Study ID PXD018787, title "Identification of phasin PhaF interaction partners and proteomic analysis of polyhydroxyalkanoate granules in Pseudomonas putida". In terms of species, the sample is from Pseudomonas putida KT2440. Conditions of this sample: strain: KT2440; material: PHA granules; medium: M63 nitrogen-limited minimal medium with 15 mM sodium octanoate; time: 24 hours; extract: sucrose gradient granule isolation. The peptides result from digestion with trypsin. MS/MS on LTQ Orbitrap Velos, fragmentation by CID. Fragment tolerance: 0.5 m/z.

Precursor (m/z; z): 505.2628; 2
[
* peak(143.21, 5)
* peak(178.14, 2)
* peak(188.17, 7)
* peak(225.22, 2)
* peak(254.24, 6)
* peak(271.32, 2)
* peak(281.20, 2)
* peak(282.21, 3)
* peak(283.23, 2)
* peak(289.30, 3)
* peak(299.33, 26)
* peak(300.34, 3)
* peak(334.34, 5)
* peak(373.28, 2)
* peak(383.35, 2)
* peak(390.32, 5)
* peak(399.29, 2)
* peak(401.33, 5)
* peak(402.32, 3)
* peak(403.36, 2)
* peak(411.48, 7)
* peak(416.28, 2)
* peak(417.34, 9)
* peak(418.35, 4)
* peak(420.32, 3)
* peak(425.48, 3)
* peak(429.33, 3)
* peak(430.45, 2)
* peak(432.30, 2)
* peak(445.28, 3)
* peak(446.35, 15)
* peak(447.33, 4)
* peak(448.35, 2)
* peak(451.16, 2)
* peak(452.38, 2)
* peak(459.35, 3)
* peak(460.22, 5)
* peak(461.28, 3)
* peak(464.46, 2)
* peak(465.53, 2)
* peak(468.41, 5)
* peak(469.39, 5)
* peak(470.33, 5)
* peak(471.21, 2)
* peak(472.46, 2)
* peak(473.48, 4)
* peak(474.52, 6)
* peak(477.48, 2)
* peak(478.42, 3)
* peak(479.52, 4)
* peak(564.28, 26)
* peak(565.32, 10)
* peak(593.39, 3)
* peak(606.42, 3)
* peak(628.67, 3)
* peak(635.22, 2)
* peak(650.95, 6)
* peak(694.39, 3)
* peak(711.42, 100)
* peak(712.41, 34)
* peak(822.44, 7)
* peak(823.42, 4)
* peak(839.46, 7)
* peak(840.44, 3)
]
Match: (cam)-LQFFQNR, very likely, 85%
Calculated monoisotopic mass: 1008.5141 Da
Error: -3.0 ppm
Bond coverage: 5 of 6
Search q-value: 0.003
Neutral mass: 1008.511 Da
Residues whose order the peaks leave open: N6-R7
Annotation: y2 289.30, y3 417.34, y4 564.28, y5 711.42, y6 839.46, b2 299.33, b3 446.35, b4 593.39, y3-H2O 399.29, y5-NH3 694.39, y6-NH3 822.44, b2-H2O 281.20, b2-NH3 282.21, b3-NH3 429.33, a1 143.21, b3 M+1 447.33, y4 M+1 565.32, y5 M+1 712.41, y6-NH3 M+1 823.42, y6 M+1 840.44